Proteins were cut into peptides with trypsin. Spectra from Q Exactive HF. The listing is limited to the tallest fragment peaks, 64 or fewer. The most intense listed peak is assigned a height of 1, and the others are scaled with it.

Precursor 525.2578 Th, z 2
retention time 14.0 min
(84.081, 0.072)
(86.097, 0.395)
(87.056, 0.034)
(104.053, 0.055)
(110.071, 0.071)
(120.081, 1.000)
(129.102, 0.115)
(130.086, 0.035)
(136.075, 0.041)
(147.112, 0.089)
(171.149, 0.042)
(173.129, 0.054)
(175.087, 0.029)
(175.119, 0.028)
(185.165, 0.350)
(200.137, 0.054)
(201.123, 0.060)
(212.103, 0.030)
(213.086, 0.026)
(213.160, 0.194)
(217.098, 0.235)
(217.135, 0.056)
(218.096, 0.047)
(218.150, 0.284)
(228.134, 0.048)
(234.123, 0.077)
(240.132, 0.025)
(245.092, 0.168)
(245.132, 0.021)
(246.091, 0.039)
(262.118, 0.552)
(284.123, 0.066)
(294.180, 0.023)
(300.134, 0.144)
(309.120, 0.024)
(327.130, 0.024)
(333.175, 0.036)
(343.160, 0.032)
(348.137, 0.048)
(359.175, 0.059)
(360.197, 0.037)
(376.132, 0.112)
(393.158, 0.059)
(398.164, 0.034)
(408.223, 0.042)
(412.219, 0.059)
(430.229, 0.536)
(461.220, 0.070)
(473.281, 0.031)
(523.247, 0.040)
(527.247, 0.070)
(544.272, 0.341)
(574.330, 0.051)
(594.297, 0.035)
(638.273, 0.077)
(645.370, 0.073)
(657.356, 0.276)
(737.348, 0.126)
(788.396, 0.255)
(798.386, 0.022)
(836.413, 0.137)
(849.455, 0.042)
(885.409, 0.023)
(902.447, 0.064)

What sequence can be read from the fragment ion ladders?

Precursor at m/z 525.2578 and 2+, hence neutral mass 1048.501 Da.

y ladder as read from the C-terminus, with water plus a proton (19.018) as the base:
y1 147.112: +128.094 = K
y2 218.150: +71.038 = A
y3 333.175: +115.025 = D
y4 430.229: +97.054 = P
y5 544.272: +114.043 = N
y6 657.356: +113.084 = L/I
y7 788.396: +131.040 = M
y8 902.447: +114.051 = N
Remainder from the last y ion to MH+: 147.06 = F

b ladder as read from the N-terminus, with a proton (1.007) as the base:
b2 262.118: +261.111 = perhaps F + N (order unknown)
b3 393.158: +131.040 = M

Matched peptide: FNMLNPDAK. Calculated mass: 1048.501 Da. Telling L from I takes more than these masses.

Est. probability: 99%
Fragment matches: [(84.081, "immonium K-NH3"), (86.097, "immonium L/I"), (87.056, "immonium N"), (104.053, "immonium M"), (120.081, "immonium F"), (129.102, "y1-H2O"), (130.086, "y1-NH3"), (147.112, "y1"), (200.137, "y2-H2O"), (201.123, "y2-NH3"), (212.103, "internal NP"), (213.086, "internal PD"), (217.135, "internal ML-CO"), (218.096, "internal NM-CO"), (218.150, "y2"), (228.134, "internal LN"), (234.123, "a2"), (245.092, "b2-NH3"), (245.132, "internal ML"), (246.091, "internal NM"), (262.118, "b2"), (284.123, "internal PDA"), (327.130, "internal NPD"), (333.175, "y3"), (359.175, "internal NML"), (376.132, "b3-NH3"), (393.158, "b3"), (398.164, "internal NPDA"), (412.219, "y4-H2O"), (430.229, "y4"), (527.247, "y5-NH3"), (544.272, "y5"), (657.356, "y6"), (788.396, "y7"), (902.447, "y8")]